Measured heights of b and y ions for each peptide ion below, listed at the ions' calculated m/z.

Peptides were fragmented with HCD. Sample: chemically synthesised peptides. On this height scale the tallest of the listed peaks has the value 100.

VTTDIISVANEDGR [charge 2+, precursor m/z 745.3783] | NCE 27
(175.119, 4) y1
(201.123, 17) b2
(232.140, 11) y2
(302.171, 3) b3
(347.167, 4) y3
(417.198, 26) b4
(476.210, 5) y4
(530.282, 23) b5
(590.253, 14) y5
(643.366, 6) b6
(661.290, 49) y6
(760.358, 25) y7
(847.390, 100) y8
(960.474, 85) y9
(1073.559, 10) y10
(1188.585, 15) y11
(1289.633, 17) y12

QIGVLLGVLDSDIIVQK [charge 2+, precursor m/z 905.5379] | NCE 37
(147.113, 20) y1
(242.150, 96) b2
(275.171, 53) y2
(299.171, 100) b3
(374.240, 82) y3
(398.240, 60) b4
(487.324, 67) y4
(511.324, 18) b5
(600.408, 29) y5
(624.408, 5) b6
(681.429, 5) b7
(715.435, 7) y6
(780.498, 4) b8
(802.467, 20) y7
(917.494, 16) y8
(1030.578, 18) y9
(1129.646, 5) y10
(1186.668, 29) y11
(1299.752, 11) y12
(1412.836, 5) y13

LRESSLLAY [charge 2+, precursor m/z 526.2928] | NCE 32
(182.081, 100) y1
(253.118, 45) y2
(270.192, 2) b2
(343.695, 1) b6++
(366.202, 1) y3
(486.267, 1) b4
(573.299, 12) b5
(686.383, 89) b6
(799.467, 95) b7
(870.504, 54) b8

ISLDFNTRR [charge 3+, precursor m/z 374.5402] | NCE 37
(175.119, 78) y1
(201.123, 42) b2
(216.638, 4) y3++
(273.659, 7) y4++
(331.220, 2) y2
(347.193, 100) y5++
(404.707, 16) y6++
(432.268, 4) y3
(461.249, 13) y7++
(504.765, 25) y8++
(546.311, 5) y4
(693.379, 4) y5
(791.393, 31) b7
(808.406, 4) y6

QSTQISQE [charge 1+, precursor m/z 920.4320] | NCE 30
(216.098, 70) b2
(317.146, 53) b3
(363.151, 34) y3
(445.204, 100) b4
(558.288, 46) b5
(773.379, 17) b7

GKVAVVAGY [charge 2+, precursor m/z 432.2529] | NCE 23
(182.081, 83) y1
(186.124, 10) b2
(239.103, 100) y2
(277.687, 1) b6++
(285.192, 6) b3
(310.140, 40) y3
(313.205, 6) b7++
(341.716, 3) b8++
(356.229, 21) b4
(409.208, 34) y4
(455.298, 53) b5
(508.277, 11) y5
(554.366, 55) b6
(579.314, 2) y6
(625.403, 62) b7
(678.382, 3) y7
(682.425, 57) b8

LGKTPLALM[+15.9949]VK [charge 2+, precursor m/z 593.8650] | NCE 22
(299.208, 38) b3
(400.255, 85) b4
(508.812, 23) y9++
(537.323, 15) y10++
(787.475, 100) y7
(888.522, 38) y8

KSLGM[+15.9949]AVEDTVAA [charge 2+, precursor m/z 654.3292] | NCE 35
(161.092, 100) y2
(216.134, 5) b2
(260.160, 5) y3
(329.218, 6) b3
(352.194, 9) b7++
(386.240, 3) b4
(416.715, 7) b8++
(474.229, 8) b9++
(524.753, 54) b10++
(533.275, 16) b5
(604.312, 30) b6
(703.381, 56) b7
(832.423, 27) b8
(947.450, 32) b9
(1048.498, 68) b10
(1147.566, 15) b11